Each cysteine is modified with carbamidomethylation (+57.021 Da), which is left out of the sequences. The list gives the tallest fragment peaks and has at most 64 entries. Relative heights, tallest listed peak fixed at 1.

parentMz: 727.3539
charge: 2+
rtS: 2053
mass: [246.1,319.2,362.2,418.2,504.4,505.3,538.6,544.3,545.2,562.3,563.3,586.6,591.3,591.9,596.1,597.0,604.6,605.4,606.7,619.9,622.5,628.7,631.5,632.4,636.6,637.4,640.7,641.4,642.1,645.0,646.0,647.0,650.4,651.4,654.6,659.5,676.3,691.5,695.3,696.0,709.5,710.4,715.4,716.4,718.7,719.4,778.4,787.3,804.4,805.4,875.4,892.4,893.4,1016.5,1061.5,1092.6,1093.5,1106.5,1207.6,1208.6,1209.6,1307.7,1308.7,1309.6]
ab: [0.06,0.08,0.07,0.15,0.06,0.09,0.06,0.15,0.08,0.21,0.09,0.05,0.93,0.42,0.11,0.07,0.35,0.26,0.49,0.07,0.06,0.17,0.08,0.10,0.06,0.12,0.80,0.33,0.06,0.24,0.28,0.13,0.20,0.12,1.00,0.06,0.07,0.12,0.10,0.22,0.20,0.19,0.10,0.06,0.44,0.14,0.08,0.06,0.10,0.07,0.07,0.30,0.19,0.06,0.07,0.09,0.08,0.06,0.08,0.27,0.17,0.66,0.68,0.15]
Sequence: FVDSLNQKM[Oxidation]EVQ [almost certain, 99%]
Modifications: oxidation on M9 | Precursor mass error: +0.9 ppm | Bonds covered: 7 of 11 | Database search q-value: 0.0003 | Species: Homo sapiens | Neutral mass: 1452.693 Da | Termini: one end was not made by the enzyme
Fragment matches: 246.1 y2 | 650.4 y5 | 778.4 y6 | 892.4 y7 | 1092.6 y9 | 1207.6 y10 | 362.2 b3 | 562.3 b5 | 676.3 b6 | 804.4 b7 | 1208.6 b10 | 1307.7 b11 | 654.6 b11++ | 504.4 y4-H2O | 505.3 y4-NH3 | 632.4 y5-H2O | 875.4 y7-NH3 | 645.0 y11-H2O++ | 544.3 b5-H2O | 787.3 b7-NH3 | 1061.5 b9-H2O | 604.6 y10++ or b10++ | 718.7 prec-H2O++ | 563.3 b5 isotope | 893.4 y7 isotope | 1093.5 y9 isotope | 1209.6 b10 isotope

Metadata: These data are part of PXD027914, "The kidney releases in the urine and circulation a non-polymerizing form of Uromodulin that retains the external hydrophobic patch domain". Biological source: Homo sapiens. Conditions of this sample: method: Orbitrap Fusion Lumos, chymotrypsin digest, CID. Cleaved with chymotrypsin. Fragmented by CID. Fragment masses are of low resolution, good to about 0.5 m/z.